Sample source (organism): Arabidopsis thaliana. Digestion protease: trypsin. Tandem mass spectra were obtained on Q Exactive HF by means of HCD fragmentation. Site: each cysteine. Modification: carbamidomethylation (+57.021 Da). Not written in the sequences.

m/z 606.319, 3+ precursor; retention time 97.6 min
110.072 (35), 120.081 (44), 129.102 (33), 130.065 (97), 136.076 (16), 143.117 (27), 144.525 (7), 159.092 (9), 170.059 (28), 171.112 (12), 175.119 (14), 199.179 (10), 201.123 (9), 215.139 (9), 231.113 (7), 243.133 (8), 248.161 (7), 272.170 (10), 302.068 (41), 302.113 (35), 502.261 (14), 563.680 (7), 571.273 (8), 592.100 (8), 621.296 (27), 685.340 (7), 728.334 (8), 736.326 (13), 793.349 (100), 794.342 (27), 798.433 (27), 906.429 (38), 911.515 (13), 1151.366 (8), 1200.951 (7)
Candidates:
#1 VKDGDLGLLLGDDW(+31.99)IR (confidence 40%)
Measured neutral mass: 1815.935 Da
Interpreted peaks: 793.349 -> y6+; 906.429 -> y7+; 621.296 -> y4+; 798.433 -> b8+; 175.119 -> y1+; 736.326 -> y5+; 911.515 -> b9+; 159.092 -> W immonium; 685.340 -> b7+